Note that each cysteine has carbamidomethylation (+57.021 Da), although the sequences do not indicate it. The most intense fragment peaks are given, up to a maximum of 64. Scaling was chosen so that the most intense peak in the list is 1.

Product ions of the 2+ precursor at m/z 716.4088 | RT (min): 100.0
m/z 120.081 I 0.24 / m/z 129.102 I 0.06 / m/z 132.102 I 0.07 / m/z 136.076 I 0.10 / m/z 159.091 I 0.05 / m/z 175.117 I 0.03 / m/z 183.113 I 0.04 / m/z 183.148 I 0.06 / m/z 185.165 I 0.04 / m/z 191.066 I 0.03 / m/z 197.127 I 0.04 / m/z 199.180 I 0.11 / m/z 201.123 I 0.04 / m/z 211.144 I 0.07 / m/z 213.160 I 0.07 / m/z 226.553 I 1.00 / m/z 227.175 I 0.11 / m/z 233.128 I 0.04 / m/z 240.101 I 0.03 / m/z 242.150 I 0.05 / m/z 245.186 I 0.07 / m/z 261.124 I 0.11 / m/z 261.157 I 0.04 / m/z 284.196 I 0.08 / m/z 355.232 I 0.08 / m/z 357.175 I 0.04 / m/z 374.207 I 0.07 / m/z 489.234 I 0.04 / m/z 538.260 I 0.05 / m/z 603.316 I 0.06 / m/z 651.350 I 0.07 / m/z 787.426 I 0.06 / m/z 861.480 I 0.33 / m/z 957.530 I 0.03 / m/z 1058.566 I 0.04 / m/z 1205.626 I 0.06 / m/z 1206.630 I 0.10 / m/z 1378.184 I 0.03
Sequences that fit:
#1 ILQLFGDVATELL, confident
Chemical formula: C67H110N14O20
Calculated monoisotopic mass: 1430.8021 Da
Share of listed intensity explained: 24%
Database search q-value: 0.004
Organism: Fervidobacterium pennivorans
Neutral mass: 1430.803 Da
Peak assignments:
* 120.081 = immonium F
* 132.102 = y1
* 199.180 = a2
* 227.175 = b2
* 245.186 = y2
* 355.232 = b3
* 787.426 = b7
* 957.530 = b9
* 1058.566 = b10
* 1205.626 = y11

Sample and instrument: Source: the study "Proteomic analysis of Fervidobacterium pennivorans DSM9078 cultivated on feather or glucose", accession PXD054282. The origin of the sample is Fervidobacterium pennivorans DSM 9078. The protease used was trypsin. Measurements were performed with Orbitrap Exploris 480 as the instrument.